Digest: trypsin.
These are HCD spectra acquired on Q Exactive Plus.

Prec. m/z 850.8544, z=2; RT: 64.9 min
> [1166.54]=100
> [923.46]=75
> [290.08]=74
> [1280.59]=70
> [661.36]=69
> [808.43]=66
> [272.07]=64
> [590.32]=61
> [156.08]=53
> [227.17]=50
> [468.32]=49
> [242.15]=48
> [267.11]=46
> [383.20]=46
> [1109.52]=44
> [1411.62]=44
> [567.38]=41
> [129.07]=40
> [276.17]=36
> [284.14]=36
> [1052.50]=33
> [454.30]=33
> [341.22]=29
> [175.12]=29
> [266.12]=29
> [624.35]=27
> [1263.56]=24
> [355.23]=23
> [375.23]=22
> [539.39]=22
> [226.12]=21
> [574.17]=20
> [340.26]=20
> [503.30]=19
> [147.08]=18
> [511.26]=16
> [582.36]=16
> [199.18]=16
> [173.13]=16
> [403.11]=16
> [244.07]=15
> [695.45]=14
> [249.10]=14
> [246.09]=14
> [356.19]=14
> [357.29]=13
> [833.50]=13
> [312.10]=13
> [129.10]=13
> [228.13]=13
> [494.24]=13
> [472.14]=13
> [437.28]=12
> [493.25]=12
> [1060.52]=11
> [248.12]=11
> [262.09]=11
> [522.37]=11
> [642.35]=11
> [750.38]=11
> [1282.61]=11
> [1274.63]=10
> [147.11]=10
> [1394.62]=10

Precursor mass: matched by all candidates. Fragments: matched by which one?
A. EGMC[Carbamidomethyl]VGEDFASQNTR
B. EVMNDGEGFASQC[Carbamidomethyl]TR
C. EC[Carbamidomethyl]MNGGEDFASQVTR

Option C.

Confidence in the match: firm
Interpreted peaks:
y1: 175.12
y2: 276.17
y3: 375.23
y4: 503.30
y5: 590.32
y6: 661.36
y7: 808.43
y8: 923.46
y9: 1052.50
y10: 1109.52
y11: 1166.54
y12: 1280.59
y13: 1411.62
b2: 290.08
y12-NH3: 1263.56
b2-H2O: 272.07
b3-H2O: 403.11
b5-H2O: 574.17
a2: 262.09
int QV: 228.13
int MN: 246.09